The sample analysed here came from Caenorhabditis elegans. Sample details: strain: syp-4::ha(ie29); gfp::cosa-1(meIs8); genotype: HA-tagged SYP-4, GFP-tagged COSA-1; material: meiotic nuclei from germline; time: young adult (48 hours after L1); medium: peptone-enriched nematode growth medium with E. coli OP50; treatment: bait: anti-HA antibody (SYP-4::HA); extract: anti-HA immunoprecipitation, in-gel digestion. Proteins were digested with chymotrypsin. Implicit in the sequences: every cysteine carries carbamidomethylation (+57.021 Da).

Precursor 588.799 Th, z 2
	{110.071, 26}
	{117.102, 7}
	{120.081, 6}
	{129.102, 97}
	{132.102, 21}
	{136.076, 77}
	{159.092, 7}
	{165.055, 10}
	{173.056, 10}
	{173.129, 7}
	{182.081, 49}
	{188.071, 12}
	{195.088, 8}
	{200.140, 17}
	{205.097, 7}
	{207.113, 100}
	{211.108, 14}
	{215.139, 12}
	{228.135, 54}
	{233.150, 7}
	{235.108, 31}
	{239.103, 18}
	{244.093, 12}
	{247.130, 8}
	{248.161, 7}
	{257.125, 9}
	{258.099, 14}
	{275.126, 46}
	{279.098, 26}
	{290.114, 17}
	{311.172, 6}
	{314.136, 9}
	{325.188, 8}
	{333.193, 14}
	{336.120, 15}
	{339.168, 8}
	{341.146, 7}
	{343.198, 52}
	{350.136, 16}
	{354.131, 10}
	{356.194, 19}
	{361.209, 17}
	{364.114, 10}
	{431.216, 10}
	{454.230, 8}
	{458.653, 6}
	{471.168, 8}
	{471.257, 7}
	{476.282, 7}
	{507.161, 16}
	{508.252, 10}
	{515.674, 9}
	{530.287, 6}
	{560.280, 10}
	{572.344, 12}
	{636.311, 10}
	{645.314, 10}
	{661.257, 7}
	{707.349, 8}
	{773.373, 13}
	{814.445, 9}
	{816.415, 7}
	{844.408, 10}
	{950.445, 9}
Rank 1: HHGVVDQAKW
Estimated confidence: 90%
Modified residues: none
Molecular formula: C53H77N17O14
Calculated mass: 1175.5836 Da
Backbone bonds with an ion: 7 of 9
From protein: Serine carboxypeptidase ctsa-1.2 (ctsa-1.2, P52715)
Protein positions: 217-226
Measured neutral mass: 1175.583 Da
Order not shown by the fragments: G3-V4
Ions assigned: 110.071 = imm. H | 159.092 = imm. W | 205.097 = y1 | 247.130 = a2 | 275.126 = b2 | 314.136 = b3-H2O | 333.193 = y2 | 431.216 = b4 | 530.287 = b5 | 645.314 = b6 | 773.373 = b7 | 816.415 = a8 | 844.408 = b8